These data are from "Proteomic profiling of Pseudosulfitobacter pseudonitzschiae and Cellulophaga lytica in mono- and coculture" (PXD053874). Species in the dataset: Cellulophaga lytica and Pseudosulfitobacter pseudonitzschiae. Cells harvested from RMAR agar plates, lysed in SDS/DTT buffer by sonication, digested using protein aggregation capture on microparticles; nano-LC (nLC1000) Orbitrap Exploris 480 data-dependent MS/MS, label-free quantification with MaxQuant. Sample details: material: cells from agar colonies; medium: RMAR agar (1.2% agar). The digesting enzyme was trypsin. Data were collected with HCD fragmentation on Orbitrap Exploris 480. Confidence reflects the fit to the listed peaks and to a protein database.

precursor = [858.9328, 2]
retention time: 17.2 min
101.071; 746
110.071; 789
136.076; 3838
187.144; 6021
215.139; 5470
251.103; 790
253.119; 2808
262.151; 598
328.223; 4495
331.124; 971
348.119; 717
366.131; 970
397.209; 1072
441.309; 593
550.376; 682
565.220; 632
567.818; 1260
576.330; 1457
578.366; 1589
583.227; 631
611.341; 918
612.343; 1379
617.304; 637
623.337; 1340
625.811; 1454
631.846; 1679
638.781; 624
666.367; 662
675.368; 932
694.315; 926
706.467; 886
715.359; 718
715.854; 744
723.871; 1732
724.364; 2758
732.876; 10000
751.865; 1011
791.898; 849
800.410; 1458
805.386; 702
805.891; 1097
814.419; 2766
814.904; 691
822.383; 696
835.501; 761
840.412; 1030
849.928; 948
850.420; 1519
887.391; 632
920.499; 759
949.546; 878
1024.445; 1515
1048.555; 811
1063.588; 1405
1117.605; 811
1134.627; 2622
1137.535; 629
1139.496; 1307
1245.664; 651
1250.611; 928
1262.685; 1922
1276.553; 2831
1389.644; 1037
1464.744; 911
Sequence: TILLHKENNAQSDYA (prob. 99%)
Molecular formula: C74H117N21O26; Monoisotopic mass: 1715.8479 Da; Explained intensity: 73%; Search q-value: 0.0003; Protein match: DNA-directed RNA polymerase subunit beta (rpoB, F0RA30); Protein positions: 291-305; Organism: Cellulophaga lytica; Precursor neutral mass: 1715.851 Da
Ions assigned: 101.071 imm(Q); 110.071 imm(H); 136.076 imm(Y); 187.144 a2; 215.139 b2; 253.119 y2; 328.223 b3; 331.124 internal QSD; 348.119 internal SDY-H2O; 366.131 internal SDY; 441.309 b4; 565.220 y5-H2O; 567.818 b10²⁺; 578.366 b5; 623.337 b11-NH3²⁺; 631.846 b11²⁺; 638.781 y11²⁺; 675.368 b12²⁺; 706.467 b6; 723.871 b13-H2O²⁺; 724.364 b13-NH3²⁺; 732.876 b13²⁺; 751.865 y13²⁺; 805.891 b14-NH3²⁺; 835.501 b7; 849.928 p-H2O²⁺; 850.420 p-NH3²⁺; 949.546 b8; 1063.588 b9; 1117.605 b10-NH3; 1134.627 b10; 1139.496 y10; 1245.664 b11-NH3; 1262.685 b11; 1276.553 y11; 1389.644 y12; 1464.744 b13